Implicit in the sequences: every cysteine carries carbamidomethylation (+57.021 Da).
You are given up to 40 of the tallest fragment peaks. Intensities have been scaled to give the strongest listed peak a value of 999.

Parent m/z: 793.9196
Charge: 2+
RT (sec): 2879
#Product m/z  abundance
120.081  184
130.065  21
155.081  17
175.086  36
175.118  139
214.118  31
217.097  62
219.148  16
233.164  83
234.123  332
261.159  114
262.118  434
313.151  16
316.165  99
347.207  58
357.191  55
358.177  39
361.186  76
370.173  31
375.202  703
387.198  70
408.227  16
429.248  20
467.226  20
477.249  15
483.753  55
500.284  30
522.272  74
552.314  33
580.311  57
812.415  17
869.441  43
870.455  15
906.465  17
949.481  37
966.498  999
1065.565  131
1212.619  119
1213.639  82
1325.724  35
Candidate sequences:
  NFLFVPGPTNLPDR (very strong)
Molecular formula: C74H111N19O20
Mass error: -0.4 ppm
Matched intensity: 84%
Cleavages seen: 8 of 13
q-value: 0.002
Observed mass: 1585.825 Da
Annotated peaks:
  966.498 y_9+
  375.202 b_3+
  262.118 b_2+
  234.123 a_2+
  120.081 imm. F
  175.118 y_1+
  1065.565 y_10+
  261.159 int(FL)
  233.164 int(FL-CO)
  522.272 b_4+
  387.198 y_3+
  347.207 a_3+
  580.311 int(PGPTNL)
  357.191 b_3-H2O+
  483.753 y_9++
  869.441 y_8+
  358.177 b_3-NH3+
  1325.724 y_12+
  370.173 y_3-NH3+
  500.284 y_4+
  467.226 int(PGPTN)
  155.081 int(PG)
  408.227 int(FLF)
  313.151 int(PTN)

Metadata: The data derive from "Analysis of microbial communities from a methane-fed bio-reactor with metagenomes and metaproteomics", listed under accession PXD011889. Experimental condition: organism: bioreactor microbial community (Methylocystis, Pseudoxanthomonas, Meiothermus); treatment: methane with selenate as electron acceptor. Peptides were produced with trypsin as the protease. Instrument and fragmentation method: Q Exactive Plus, HCD.